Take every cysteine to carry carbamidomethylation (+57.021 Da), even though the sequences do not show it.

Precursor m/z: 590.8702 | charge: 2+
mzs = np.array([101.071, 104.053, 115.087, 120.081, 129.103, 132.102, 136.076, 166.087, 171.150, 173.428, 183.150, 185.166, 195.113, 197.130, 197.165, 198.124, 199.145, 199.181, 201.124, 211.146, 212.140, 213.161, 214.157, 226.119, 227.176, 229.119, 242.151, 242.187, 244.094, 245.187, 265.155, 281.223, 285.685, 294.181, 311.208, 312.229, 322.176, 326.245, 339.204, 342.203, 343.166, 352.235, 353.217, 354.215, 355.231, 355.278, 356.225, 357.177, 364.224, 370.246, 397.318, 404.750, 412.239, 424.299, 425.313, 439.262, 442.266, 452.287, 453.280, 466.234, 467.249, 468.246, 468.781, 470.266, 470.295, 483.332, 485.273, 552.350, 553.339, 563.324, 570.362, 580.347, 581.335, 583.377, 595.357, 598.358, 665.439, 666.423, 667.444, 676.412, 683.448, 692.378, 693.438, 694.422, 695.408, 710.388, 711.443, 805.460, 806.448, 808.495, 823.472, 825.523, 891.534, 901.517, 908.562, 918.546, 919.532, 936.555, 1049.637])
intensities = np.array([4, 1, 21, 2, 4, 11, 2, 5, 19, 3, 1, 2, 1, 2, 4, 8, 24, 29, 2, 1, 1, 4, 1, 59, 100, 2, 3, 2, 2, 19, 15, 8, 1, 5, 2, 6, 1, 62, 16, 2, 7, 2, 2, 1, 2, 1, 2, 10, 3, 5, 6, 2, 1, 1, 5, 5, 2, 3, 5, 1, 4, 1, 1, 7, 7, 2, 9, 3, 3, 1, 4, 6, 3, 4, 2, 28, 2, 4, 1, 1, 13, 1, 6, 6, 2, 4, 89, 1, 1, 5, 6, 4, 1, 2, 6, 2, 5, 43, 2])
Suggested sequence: KLQDILPQII (prob. 0.99)
Modified residues: none; Theoretical neutral mass: 1179.7227 Da; Precursor mass error: +2.7 ppm; Explained intensity: 52%; Precursor neutral mass: 1179.726 Da; Peptide ends: one end was not made by the enzyme
Ions assigned: [(101.071, "immonium Q"), (132.102, "y1"), (227.176, "y2-H2O"), (242.187, "b2"), (245.187, "y2"), (339.204, "internal LPQ"), (342.203, "internal DIL"), (352.235, "b3-H2O"), (353.217, "b3-NH3"), (356.225, "b6++"), (357.177, "internal LQD"), (370.246, "b3"), (404.750, "b7++"), (452.287, "y4-H2O"), (468.246, "b4-NH3"), (468.781, "b8++"), (470.266, "internal LQDI"), (470.295, "y4"), (485.273, "b4"), (570.362, "a5"), (580.347, "b5-H2O"), (581.335, "b5-NH3"), (583.377, "y5"), (598.358, "b5"), (683.448, "a6"), (693.438, "b6-H2O"), (694.422, "b6-NH3"), (711.443, "b6"), (808.495, "b7"), (908.562, "a8"), (918.546, "b8-H2O"), (919.532, "b8-NH3"), (936.555, "b8"), (1049.637, "b9")]

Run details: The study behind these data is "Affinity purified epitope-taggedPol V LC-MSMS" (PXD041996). Sample from Arabidopsis thaliana. Proteins were proteolysed with trypsin. The instrument was Q Exactive, and the fragmentation method was HCD.